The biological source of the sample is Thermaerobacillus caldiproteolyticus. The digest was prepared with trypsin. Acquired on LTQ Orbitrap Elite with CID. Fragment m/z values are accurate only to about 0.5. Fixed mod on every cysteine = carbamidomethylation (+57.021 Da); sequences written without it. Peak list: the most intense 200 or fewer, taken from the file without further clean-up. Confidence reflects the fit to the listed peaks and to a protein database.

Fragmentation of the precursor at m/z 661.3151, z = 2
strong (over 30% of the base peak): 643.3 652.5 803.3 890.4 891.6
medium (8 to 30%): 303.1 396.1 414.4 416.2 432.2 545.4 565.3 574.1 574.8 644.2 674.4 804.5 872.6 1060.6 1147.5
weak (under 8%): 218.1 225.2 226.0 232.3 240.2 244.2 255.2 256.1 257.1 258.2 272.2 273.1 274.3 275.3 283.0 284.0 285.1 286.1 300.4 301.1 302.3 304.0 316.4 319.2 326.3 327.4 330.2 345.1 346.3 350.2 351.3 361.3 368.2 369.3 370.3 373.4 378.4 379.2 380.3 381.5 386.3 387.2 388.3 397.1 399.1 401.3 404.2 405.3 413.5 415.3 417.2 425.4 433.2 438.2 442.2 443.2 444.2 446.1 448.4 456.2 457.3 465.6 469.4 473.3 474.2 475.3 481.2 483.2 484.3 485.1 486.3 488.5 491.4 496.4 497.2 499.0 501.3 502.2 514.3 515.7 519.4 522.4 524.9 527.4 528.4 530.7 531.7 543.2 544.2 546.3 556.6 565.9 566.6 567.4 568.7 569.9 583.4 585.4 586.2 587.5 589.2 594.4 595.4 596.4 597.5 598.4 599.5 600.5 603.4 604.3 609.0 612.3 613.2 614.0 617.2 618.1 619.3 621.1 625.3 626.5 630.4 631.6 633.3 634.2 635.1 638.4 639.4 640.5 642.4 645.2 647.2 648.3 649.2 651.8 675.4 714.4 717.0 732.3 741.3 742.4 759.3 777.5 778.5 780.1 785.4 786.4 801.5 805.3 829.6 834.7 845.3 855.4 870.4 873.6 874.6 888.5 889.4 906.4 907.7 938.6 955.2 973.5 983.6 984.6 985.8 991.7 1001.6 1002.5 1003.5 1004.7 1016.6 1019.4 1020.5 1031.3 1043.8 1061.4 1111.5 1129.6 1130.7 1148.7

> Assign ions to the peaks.
m/z 303.1: y2 +QR
m/z 416.2: y3 +I
m/z 545.4: y4 +E
m/z 674.4: y5 +E
m/z 803.3: y6 +E
m/z 890.4: y7 +S
m/z 1003.5: y8 +L
m/z 1060.6: y9 +G
m/z 432.2: b5
m/z 519.4: b6 +S
m/z 648.3: b7 +E
m/z 906.4: b9 +EE
m/z 1019.4: b10 +I
m/z 565.3: y10-H2O++
m/z 301.1: b4-H2O
m/z 630.4: b7-H2O
m/z 759.3: b8-H2O
m/z 404.2: a5
m/z 1147.5: y10 or b11
m/z 652.5: p-H2O++
m/z 417.2: y3 isotope
m/z 433.2: b5 isotope
m/z 546.3: y4 isotope
m/z 649.2: b7 isotope
m/z 675.4: y5 isotope
m/z 1004.7: y8 isotope
m/z 1020.5: b10 isotope
m/z 1061.4: y9 isotope

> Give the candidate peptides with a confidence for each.
SSSGLSEEEIQR (prob. 0.99)

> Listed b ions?
b5, b6, b7, b9 and b10.

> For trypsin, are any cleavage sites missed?
Zero.

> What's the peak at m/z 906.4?
For m/z 906.4, the assignment is b9: the first 9 residues (SSSGLSEEE), charge 1+.